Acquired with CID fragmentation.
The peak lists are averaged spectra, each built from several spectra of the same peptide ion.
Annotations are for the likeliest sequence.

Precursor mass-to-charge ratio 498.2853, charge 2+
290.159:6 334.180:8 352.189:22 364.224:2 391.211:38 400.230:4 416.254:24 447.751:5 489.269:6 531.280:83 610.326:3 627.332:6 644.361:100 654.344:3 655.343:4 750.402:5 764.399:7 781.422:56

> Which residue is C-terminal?
R = arginine.

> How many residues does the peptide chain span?
A total of 9 residues.

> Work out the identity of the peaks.
334.180: b3-H2O, 352.189: b3, 364.224: int(LHI), 391.211: y7²⁺, 416.254: y4, 447.751: y8²⁺, 489.269: prec-H2O²⁺, 531.280: y5, 627.332: y6-NH3, 644.361: y6, 750.402: b7, 764.399: y7-NH3, 781.422: y7

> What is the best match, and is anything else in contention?
TLHIN[+0.9840]AVAR - almost certain

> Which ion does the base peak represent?
m/z: 644.361 | Ion: y6 | Description: the last 6 residues (INAVAR), charge 1+